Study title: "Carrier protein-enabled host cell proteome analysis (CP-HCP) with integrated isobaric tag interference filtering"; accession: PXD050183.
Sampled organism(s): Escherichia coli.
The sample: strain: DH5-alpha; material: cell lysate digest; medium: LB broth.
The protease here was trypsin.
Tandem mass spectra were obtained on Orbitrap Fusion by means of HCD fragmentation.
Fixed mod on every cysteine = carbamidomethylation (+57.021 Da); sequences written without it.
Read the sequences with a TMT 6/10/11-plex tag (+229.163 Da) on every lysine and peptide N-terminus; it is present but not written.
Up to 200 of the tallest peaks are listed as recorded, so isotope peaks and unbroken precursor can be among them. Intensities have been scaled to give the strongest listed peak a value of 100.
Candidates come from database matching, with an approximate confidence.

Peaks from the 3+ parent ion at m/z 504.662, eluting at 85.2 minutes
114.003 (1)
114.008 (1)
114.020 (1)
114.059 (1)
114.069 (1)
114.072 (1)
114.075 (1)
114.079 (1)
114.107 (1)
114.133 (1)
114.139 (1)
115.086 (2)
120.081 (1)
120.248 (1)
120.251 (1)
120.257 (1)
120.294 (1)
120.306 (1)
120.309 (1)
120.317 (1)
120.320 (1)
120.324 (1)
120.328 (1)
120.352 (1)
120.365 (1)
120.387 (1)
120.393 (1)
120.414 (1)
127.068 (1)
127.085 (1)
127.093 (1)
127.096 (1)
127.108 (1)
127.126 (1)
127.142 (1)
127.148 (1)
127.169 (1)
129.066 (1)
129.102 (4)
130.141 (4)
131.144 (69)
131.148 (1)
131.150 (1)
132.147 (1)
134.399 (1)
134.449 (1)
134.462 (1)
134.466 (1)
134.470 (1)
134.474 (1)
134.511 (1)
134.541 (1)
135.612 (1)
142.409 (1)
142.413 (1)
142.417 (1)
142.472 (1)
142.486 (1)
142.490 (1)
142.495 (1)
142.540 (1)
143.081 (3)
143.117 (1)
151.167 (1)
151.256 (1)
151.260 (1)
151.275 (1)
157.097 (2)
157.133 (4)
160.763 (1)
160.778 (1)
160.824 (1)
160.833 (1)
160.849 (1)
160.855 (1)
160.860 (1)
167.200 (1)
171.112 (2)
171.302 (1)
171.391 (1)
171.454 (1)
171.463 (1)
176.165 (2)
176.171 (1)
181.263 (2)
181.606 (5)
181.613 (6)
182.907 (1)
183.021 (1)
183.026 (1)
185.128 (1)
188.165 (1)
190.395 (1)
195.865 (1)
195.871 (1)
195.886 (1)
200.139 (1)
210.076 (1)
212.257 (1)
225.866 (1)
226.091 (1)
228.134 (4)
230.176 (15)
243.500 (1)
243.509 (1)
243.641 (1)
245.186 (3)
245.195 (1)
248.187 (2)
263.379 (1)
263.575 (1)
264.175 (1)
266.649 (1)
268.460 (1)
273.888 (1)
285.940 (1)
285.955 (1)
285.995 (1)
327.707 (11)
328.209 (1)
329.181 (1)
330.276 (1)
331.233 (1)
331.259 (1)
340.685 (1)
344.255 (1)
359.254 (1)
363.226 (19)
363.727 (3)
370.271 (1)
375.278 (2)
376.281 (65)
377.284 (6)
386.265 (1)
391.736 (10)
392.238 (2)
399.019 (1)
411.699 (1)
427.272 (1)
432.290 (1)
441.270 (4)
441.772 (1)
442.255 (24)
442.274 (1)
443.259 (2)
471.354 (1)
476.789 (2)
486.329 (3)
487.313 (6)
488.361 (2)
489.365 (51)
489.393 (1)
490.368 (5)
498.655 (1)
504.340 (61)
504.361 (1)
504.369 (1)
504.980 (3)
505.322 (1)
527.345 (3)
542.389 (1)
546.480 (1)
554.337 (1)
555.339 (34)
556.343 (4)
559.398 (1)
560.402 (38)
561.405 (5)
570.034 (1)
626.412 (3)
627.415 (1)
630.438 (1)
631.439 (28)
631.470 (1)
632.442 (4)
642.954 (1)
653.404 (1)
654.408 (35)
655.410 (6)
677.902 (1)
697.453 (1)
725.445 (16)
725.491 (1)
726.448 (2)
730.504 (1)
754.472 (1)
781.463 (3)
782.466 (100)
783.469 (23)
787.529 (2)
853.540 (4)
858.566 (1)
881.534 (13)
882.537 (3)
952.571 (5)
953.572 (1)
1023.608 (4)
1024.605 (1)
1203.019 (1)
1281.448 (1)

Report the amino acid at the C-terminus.
K, lysine.

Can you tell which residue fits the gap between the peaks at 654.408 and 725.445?
The peaks are 71.037 apart, matching alanine (A) with residue mass 71.037.

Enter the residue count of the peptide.
The peptide is 11 residues long.

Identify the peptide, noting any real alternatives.
* PDIVAGVAALK - very high, 99%

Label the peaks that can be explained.
m/z 376.281: y1
m/z 489.365: y2
m/z 245.186: y2(2+)
m/z 560.402: y3
m/z 631.439: y4
m/z 730.504: y5
m/z 787.529: y6
m/z 858.566: y7
m/z 442.255: b2
m/z 555.339: b3
m/z 654.408: b4
m/z 725.445: b5
m/z 782.466: b6
m/z 881.534: b7
m/z 952.571: b8
m/z 1023.608: b9
m/z 359.254: y1-NH3
m/z 471.354: y2-H2O
m/z 542.389: y3-H2O
m/z 527.345: a3
m/z 626.412: a4
m/z 697.453: a5
m/z 754.472: a6
m/z 853.540: a7
m/z 498.655: parent-H2O(3+)
m/z 115.086: int AA-CO
m/z 129.066: int AG
m/z 129.102: int GV-CO
m/z 143.081: int AA
m/z 143.117: int VA-CO
m/z 157.097: int GV
m/z 157.133: int AL-CO
m/z 171.112: int VA
m/z 185.128: int AL
m/z 127.126: reporter
m/z 130.141: reporter
m/z 131.144: reporter
m/z 131.148: reporter
m/z 131.150: reporter
m/z 132.147: reporter+i
m/z 377.284: y1+i
m/z 443.259: b2+i
m/z 490.368: y2+i
m/z 556.343: b3+i
m/z 561.405: y3+i
m/z 627.415: a4+i
m/z 632.442: y4+i
m/z 655.410: b4+i
m/z 726.448: b5+i
m/z 783.469: b6+i
m/z 882.537: b7+i
m/z 953.572: b8+i
m/z 1024.605: b9+i